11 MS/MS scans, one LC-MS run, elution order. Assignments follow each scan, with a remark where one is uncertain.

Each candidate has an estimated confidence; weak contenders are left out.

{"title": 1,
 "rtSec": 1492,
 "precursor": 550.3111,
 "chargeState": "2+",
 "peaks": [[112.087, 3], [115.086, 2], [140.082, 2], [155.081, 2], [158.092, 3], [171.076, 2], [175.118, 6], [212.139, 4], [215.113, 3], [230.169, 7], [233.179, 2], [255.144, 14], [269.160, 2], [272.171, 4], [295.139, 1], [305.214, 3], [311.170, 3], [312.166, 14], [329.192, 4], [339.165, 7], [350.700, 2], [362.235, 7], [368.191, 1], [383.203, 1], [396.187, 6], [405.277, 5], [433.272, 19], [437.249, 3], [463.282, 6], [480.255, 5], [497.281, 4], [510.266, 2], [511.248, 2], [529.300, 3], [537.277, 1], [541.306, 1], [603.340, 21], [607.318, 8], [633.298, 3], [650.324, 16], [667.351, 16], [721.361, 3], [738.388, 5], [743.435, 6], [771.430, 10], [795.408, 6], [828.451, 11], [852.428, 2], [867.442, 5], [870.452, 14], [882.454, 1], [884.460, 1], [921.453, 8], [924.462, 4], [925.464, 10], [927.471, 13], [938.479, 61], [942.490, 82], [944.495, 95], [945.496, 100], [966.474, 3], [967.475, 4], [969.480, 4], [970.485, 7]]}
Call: [TMTpro]-GAP[Oxidation]GPAGPR
Estimated confidence: 0.75
Other contenders: -
Neutral mass: 1098.608 Da
Ion assignments:
- 175.12: y1
- 272.17: y2
- 329.19: y3
- 497.28: y5
- 667.35: y7
- 738.39: y8
- 362.24: b1
- 433.27: b2
- 603.34: b4
- 771.43: b6
- 828.45: b7
- 158.09: y1-NH3
- 255.14: y2-NH3
- 312.17: y3-NH3
- 383.20: y4-NH3
- 480.26: y5-NH3
- 537.28: y6-NH3
- 650.32: y7-NH3
- 721.36: y8-NH3
- 405.28: a2
- 743.44: a6
- 541.31: prec-H2O++
- 339.17: int AP[Oxidation]GP
- 396.19: int P[Oxidation]GPAG
- 112.09: immonium R-NH3
- 305.21: tag ion

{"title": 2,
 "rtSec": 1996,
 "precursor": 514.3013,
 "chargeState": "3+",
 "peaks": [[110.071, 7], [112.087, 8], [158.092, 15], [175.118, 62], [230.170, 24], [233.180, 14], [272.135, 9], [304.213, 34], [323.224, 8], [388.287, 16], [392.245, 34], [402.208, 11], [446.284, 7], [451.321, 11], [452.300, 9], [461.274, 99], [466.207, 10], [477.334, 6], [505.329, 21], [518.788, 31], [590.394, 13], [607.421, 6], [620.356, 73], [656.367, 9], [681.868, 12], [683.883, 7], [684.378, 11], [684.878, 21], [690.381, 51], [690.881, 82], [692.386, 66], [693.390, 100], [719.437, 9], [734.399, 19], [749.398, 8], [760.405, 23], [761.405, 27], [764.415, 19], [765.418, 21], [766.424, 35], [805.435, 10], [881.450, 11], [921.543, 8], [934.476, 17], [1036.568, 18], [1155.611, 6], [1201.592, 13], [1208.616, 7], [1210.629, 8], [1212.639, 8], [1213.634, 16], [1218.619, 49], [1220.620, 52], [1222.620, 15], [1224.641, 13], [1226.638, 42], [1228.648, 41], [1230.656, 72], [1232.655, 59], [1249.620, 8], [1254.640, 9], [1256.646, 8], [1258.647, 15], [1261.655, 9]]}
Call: [TMTpro]-SIN[Deamidated]NAEK[TMTpro]R
Estimated confidence: 0.99
Other contenders: -
Mods: a TMTpro tag on the N-terminus, deamidation on N3 and a TMTpro tag on K7; Molecular formula: C53[13C]14H115N15[15N]4O21; Theoretical neutral mass: 1539.8866 Da; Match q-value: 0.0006; Neutral mass: 1539.882 Da; Order taken from the database: none
Ion assignments:
- 175.12: y1
- 607.42: y2
- 304.21: y2++
- 921.54: y5
- 461.27: y5++
- 1036.57: y6
- 518.79: y6++
- 392.25: b1
- 505.33: b2
- 620.36: b3
- 734.40: b4
- 805.44: b5
- 934.48: b6
- 158.09: y1-NH3
- 590.39: y2-NH3
- 719.44: y3-NH3
- 477.33: a2
- 112.09: immonium R-NH3

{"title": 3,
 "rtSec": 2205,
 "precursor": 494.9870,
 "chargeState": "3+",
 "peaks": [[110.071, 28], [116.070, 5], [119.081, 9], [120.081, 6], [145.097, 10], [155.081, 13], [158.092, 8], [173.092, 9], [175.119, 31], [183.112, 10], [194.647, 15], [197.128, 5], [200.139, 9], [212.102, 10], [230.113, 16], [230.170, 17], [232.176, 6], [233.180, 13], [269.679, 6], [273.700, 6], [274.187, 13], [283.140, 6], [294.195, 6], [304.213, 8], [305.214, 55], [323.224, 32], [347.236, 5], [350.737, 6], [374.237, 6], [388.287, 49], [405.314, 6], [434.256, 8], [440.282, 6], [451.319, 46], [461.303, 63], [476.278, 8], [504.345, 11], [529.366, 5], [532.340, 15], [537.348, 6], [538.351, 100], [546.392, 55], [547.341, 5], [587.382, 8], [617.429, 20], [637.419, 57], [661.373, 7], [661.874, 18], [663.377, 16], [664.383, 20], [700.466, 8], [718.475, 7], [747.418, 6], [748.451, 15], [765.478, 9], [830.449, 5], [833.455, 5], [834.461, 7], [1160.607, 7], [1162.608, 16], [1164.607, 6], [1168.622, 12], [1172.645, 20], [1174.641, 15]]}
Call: LK[TMTpro]ATQVSK[TMTpro]
Estimated confidence: 0.99
Other contenders: -
Mods: a TMTpro tag on K2 and a TMTpro tag on K8; Molecular formula: C54[13C]14H121N13[15N]4O18; Theoretical neutral mass: 1481.9427 Da; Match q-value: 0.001; Neutral mass: 1481.939 Da; Order taken from the database: L1-K2
Ion assignments:
- 451.32: y1
- 538.35: y2
- 269.68: y2++
- 637.42: y3
- 765.48: y4
- 546.39: b2
- 273.70: b2++
- 617.43: b3
- 718.48: b4
- 748.45: y4-NH3
- 374.24: y4-H2O++
- 529.37: b2-NH3
- 700.47: b4-H2O
- 350.74: b4-H2O++
- 305.21: tag ion

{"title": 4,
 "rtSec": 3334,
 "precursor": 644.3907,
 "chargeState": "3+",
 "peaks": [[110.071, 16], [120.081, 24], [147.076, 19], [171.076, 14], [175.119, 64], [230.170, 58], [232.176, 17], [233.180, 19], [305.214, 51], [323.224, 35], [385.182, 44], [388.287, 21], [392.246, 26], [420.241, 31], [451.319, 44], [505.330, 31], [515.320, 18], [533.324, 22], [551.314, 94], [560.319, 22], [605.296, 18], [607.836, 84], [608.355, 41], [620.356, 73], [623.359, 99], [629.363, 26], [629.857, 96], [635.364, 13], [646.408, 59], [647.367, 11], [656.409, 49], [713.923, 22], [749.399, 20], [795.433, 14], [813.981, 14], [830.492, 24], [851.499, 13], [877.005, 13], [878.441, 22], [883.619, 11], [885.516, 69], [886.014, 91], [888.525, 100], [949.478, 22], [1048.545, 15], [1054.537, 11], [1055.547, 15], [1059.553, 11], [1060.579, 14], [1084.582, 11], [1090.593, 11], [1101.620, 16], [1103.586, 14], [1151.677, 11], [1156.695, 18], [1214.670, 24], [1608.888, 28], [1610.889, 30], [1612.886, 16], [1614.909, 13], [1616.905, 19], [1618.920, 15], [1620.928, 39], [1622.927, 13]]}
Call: [TMTpro]-SLN[Deamidated]EEAVK[TMTpro]K[TMTpro]
Estimated confidence: 0.99
Other contenders: -
Mods: a TMTpro tag on the N-terminus, deamidation on N3, a TMTpro tag on K8 and a TMTpro tag on K9; Molecular formula: C67[13C]21H150N14[15N]6O26; Theoretical neutral mass: 1930.1557 Da; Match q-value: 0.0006; Neutral mass: 1930.150 Da; Order taken from the database: none
Ion assignments:
- 451.32: y1
- 883.62: y2
- 656.41: y6++
- 713.92: y7++
- 392.25: b1
- 505.33: b2
- 620.36: b3
- 749.40: b4
- 878.44: b5
- 949.48: b6
- 1048.55: b7
- 305.21: tag ion

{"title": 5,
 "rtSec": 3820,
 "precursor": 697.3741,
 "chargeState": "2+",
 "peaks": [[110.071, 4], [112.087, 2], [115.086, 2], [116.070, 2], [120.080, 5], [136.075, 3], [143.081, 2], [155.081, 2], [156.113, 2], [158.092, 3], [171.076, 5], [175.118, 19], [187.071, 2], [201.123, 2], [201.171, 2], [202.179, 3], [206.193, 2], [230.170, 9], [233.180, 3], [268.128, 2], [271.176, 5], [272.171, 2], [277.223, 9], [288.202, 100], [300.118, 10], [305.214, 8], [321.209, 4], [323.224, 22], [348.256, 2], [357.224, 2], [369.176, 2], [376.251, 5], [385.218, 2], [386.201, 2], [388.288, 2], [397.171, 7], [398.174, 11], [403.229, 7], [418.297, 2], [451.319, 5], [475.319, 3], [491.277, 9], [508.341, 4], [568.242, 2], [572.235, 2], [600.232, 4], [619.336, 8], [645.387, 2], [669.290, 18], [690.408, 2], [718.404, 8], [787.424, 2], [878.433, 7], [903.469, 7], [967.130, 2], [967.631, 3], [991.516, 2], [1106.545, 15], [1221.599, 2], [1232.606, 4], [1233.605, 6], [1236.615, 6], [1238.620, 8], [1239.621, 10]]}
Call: [TMTpro]-ADQVC[Carbamidomethyl]IN[Deamidated]LR
Estimated confidence: 0.99
Other contenders: -
Mods: a TMTpro tag on the N-terminus, carbamidomethylation on C5 and deamidation on N7; Molecular formula: C52[13C]7H101N15[15N]2O19S; Theoretical neutral mass: 1392.7356 Da; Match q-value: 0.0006; Neutral mass: 1392.734 Da; Order taken from the database: none
Ion assignments:
- 175.12: y1
- 288.20: y2
- 403.23: y3
- 903.47: y7
- 376.25: b1
- 491.28: b2
- 619.34: b3
- 718.40: b4
- 878.43: b5
- 991.52: b6
- 1106.55: b7
- 158.09: y1-NH3
- 271.18: y2-NH3
- 385.22: y3-H2O
- 386.20: y3-NH3
- 348.26: a1
- 690.41: a4
- 112.09: immonium R-NH3
- 305.21: tag ion

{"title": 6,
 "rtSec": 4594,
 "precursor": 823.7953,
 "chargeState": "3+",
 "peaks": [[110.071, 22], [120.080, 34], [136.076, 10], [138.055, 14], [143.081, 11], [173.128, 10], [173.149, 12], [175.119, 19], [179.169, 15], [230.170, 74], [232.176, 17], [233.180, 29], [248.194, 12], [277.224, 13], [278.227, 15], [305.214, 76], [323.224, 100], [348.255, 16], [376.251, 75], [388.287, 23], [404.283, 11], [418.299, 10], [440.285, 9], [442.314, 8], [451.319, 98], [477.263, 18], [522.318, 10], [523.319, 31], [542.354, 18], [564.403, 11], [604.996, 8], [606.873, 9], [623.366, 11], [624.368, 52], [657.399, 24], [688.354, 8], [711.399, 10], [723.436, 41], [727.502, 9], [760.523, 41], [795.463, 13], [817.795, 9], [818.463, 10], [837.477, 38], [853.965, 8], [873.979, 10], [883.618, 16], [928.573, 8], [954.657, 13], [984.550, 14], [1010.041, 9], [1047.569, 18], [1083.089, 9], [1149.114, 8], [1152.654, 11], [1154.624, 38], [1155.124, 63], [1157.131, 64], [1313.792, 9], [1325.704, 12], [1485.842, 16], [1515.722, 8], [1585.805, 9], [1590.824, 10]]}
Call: [TMTpro]-AFTVNFGDTEEAK[TMTpro]K[TMTpro]
Estimated confidence: 0.99
Other contenders: -
Mods: a TMTpro tag on the N-terminus, a TMTpro tag on K13 and a TMTpro tag on K14; Molecular formula: C93[13C]21H180N20[15N]6O33; Theoretical neutral mass: 2468.3733 Da; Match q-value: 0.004; Neutral mass: 2468.364 Da; Peptide ends: one end was not made by the enzyme; Order taken from the database: G7-D8
Ion assignments:
- 451.32: y1
- 883.62: y2
- 442.31: y2++
- 954.66: y3
- 542.35: y4++
- 606.87: y5++
- 1313.79: y6
- 657.40: y6++
- 1485.84: y8
- 873.98: y10++
- 1047.57: y13++
- 376.25: b1
- 523.32: b2
- 624.37: b3
- 723.44: b4
- 837.48: b5
- 984.55: b6
- 1515.72: b11
- 1010.04: b13++
- 348.26: a1
- 817.80: prec-H2O+++
- 120.08: immonium F
- 305.21: tag ion

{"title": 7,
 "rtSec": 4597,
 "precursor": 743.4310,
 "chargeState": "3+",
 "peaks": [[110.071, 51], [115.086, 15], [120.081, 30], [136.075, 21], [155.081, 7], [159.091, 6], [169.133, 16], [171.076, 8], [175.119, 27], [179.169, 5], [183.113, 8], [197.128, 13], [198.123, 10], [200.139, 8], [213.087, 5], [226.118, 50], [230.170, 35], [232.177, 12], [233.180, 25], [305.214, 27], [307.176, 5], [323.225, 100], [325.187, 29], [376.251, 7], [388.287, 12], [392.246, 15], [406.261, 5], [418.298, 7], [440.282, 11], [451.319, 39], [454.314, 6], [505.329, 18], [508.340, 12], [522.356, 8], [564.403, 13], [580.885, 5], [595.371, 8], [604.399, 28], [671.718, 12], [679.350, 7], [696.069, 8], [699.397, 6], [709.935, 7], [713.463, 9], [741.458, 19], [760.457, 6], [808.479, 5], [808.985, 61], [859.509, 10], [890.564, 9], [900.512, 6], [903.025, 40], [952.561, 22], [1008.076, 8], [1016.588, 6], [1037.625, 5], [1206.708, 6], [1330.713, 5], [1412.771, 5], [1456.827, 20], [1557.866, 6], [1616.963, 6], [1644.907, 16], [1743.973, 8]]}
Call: VPQVSTPTLVEVSRNLGK[TMTpro]
Estimated confidence: 0.99
Other contenders: -
Mods: a TMTpro tag on K18; Molecular formula: C92[13C]7H171N25[15N]2O30; Theoretical neutral mass: 2227.2861 Da; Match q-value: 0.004; Neutral mass: 2227.271 Da; Order taken from the database: V1-P2, L9-V10, E11-L16
Ion assignments:
- 451.32: y1
- 508.34: y2
- 1206.71: y8
- 709.94: y10++
- 760.46: y11++
- 1616.96: y12
- 808.99: y12++
- 859.51: y13++
- 903.03: y14++
- 952.56: y15++
- 1016.59: y16++
- 197.13: b2
- 325.19: b3
- 604.40: y3-NH3
- 1008.08: y16-NH3++
- 307.18: b3-H2O
- 169.13: a2
- 305.21: tag ion

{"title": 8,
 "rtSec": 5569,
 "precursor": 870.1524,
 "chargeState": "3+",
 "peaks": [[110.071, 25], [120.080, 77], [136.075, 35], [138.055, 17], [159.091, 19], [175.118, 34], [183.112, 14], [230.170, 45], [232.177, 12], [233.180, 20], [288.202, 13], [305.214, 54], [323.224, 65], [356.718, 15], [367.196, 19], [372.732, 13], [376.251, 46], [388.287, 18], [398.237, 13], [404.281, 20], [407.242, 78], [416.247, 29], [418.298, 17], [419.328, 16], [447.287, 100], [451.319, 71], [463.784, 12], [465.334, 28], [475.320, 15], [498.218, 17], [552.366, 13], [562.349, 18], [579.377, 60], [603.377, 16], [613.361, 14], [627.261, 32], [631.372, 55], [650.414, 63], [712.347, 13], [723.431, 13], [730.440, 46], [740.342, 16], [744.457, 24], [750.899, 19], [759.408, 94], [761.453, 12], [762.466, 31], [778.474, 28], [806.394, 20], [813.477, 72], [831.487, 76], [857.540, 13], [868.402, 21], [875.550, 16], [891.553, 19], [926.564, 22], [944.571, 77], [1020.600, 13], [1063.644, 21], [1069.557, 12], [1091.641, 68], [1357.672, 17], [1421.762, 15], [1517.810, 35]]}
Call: unknown
Neutral mass: 2607.435 Da

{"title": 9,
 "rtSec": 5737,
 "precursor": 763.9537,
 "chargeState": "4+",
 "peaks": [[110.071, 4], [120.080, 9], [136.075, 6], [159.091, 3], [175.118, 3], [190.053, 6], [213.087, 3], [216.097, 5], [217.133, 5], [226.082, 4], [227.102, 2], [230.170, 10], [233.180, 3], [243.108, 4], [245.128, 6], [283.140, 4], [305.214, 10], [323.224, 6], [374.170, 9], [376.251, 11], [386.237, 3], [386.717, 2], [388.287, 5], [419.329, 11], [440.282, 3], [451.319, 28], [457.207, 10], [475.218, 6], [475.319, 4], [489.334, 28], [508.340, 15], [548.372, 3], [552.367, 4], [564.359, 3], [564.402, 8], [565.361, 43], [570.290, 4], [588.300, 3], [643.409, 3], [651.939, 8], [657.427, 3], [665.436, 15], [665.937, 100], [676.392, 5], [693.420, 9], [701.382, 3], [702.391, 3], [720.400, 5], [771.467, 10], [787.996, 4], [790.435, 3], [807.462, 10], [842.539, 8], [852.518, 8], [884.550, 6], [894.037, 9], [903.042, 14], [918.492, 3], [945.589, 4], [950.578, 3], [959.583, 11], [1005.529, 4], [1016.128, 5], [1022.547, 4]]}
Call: [TMTpro]-ALPGQLK[TMTpro]PFE[Methyl]TLLSQNQGGK[TMTpro]
Estimated confidence: 0.55
Other contenders: -
Neutral mass: 3051.786 Da
Ion assignments:
- 451.32: y1
- 508.34: y2
- 565.36: y3
- 693.42: y4
- 807.46: y5
- 1022.55: y7
- 376.25: b1
- 489.33: b2
- 643.41: b4
- 771.47: b5
- 884.55: b6
- 852.52: b10++
- 903.04: b11++
- 959.58: b12++
- 1016.13: b13++
- 676.39: y4-NH3
- 790.44: y5-NH3
- 918.49: y6-NH3
- 1005.53: y7-NH3
- 894.04: b11-H2O++
- 950.58: b12-H2O++
- 216.10: int SQ
- 217.13: int PF-CO
- 243.11: int QN
- 245.13: int PF
- 283.14: int PGQ
- 120.08: immonium F
- 305.21: tag ion

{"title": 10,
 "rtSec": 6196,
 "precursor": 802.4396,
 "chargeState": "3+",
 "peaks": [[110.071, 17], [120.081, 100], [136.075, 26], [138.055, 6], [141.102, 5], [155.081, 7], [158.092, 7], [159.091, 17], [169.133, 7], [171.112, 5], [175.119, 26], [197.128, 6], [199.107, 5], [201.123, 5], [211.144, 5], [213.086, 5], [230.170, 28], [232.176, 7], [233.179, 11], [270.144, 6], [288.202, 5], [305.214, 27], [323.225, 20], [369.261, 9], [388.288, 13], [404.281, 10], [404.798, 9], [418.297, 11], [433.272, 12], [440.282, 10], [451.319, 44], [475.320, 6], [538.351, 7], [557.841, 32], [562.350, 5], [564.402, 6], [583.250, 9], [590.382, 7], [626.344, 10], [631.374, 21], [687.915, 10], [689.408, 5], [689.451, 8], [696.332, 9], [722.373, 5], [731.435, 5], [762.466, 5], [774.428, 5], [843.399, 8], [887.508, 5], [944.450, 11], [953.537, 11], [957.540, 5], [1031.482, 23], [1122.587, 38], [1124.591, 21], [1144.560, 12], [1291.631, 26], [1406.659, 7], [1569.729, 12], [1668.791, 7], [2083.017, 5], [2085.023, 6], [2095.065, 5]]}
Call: [TMTpro]-K[TMTpro]VYDFLSTFITSGM[Dioxidation]R
Estimated confidence: 0.85
Other contenders: -
Mods: a TMTpro tag on the N-terminus, a TMTpro tag on K1 and dioxidation on M14; Molecular formula: C97[13C]14H175N21[15N]4O31S; Theoretical neutral mass: 2404.2958 Da; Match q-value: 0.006; Neutral mass: 2404.297 Da; Order taken from the database: T11-M14
Ion assignments:
- 175.12: y1
- 583.25: y5
- 696.33: y6
- 843.40: y7
- 944.45: y8
- 1031.48: y9
- 1144.56: y10
- 1291.63: y11
- 1406.66: y12
- 1569.73: y13
- 1668.79: y14
- 369.26: b1++
- 557.84: b4++
- 631.37: b5++
- 687.92: b6++
- 731.44: b7++
- 158.09: y1-NH3
- 201.12: int LS
- 120.08: immonium F
- 136.08: immonium Y
- 305.21: tag ion

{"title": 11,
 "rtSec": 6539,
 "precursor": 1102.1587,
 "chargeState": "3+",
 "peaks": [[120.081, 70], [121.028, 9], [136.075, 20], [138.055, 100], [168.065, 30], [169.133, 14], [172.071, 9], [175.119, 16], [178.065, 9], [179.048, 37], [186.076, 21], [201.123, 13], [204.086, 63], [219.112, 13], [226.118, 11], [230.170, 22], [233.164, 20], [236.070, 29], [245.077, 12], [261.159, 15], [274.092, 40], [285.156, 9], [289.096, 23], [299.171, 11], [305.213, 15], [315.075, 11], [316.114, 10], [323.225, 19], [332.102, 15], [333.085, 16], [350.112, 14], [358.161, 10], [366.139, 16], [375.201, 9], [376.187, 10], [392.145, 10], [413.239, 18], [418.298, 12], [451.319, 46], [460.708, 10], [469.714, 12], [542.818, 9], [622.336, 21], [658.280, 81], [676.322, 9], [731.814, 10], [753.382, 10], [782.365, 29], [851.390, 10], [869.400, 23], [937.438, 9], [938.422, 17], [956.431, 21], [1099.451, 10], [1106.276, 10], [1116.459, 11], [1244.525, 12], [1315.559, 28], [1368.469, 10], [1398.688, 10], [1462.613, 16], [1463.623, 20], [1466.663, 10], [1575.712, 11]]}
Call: [TMTpro]-DTTC[Carbamidomethyl]SSC[Carbamidomethyl]QAFLANLDEFAEDIFLNGC[Carbamidomethyl] picked at isotope +2
Estimated confidence: 0.90
Other contenders: -
Mods: a TMTpro tag on the N-terminus, carbamidomethylation on C4, carbamidomethylation on C7 and carbamidomethylation on C26; Molecular formula: C134[13C]7H213N33[15N]2O50S3; Theoretical neutral mass: 3301.4538 Da; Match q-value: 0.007; Neutral mass: 3303.454 Da (M+2 peak); Order taken from the database: D1-T3, A12-L23
Ion assignments:
- 179.05: y1
- 236.07: y2
- 350.11: y3
- 622.34: b3
- 782.37: b4
- 869.40: b5
- 956.43: b6
- 1116.46: b7
- 1244.53: b8
- 1315.56: b9
- 1462.61: b10
- 1575.71: b11
- 332.10: y3-H2O
- 333.09: y3-NH3
- 851.39: b5-H2O
- 938.42: b6-H2O
- 285.16: int LNG
- 299.17: int LAN
- 316.11: int AED
- 358.16: int LDE
- 375.20: int FLN
- 376.19: int DIF
- 392.15: int DEF
- 120.08: immonium F
- 305.21: tag ion
- 1463.62: b10 iso1

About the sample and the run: Sample: Homo sapiens. Peptides were produced with trypsin as the protease. Instrument used: Orbitrap Exploris 480. Fragmentation used: HCD.